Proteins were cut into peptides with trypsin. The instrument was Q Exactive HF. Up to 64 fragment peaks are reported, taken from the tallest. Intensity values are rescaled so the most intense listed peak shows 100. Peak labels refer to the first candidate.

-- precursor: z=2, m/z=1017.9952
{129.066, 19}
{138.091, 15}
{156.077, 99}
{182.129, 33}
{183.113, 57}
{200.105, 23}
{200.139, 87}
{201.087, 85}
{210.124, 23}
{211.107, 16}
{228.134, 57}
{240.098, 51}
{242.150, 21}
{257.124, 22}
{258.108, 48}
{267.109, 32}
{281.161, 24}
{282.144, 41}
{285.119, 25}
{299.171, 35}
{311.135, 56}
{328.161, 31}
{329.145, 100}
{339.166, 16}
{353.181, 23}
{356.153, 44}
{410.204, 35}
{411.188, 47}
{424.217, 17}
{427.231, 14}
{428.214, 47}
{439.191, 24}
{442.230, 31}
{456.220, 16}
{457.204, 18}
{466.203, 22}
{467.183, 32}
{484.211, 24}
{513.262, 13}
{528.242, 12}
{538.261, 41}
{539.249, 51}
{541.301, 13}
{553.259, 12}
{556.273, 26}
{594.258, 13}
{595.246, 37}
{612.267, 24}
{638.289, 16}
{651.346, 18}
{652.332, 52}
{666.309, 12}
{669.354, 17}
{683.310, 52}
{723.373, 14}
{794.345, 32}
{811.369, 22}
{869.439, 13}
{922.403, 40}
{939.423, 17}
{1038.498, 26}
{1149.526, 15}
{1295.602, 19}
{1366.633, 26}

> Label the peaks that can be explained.
156.077 = y1+, 200.105 = int. QA, 200.139 = a2+, 201.087 = int. AE, 210.124 = b2-H2O+, 211.107 = b2-NH3+, 228.134 = b2+, 240.098 = int. EQ-H2O, 242.150 = int. QL, 257.124 = int. QQ, 258.108 = int. EQ, 267.109 = y2-H2O+, 281.161 = b3-H2O+, 282.144 = b3-NH3+, 285.119 = y2+, 299.171 = b3+, 311.135 = int. AEQ-H2O, 328.161 = int. QQA, 329.145 = int. AEQ, 356.153 = y3+, 410.204 = b4-H2O+, 411.188 = b4-NH3+, 427.231 = int. VQQA, 428.214 = b4+, 442.230 = int. AEQL, 456.220 = int. QQAQ, 457.204 = int. QQAE, 466.203 = y4-H2O+, 467.183 = y4-NH3+, 484.211 = y4+, 538.261 = b5-H2O+, 539.249 = b5-NH3+, 556.273 = b5+, 594.258 = y5-H2O+, 595.246 = y5-NH3+, 612.267 = y5+, 651.346 = b6-H2O+, 652.332 = b6-NH3+, 669.354 = b6+, 683.310 = y6+, 723.373 = b7-NH3+, 794.345 = y7-NH3+, 811.369 = y7+, 869.439 = b8+, 922.403 = y8-NH3+, 939.423 = y8+, 1038.498 = y9+, 1149.526 = y10-NH3+, 1295.602 = y11+, 1366.633 = y12+

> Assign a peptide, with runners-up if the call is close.
QVAEQLAEQVQQAQQAEH (prob. 99%)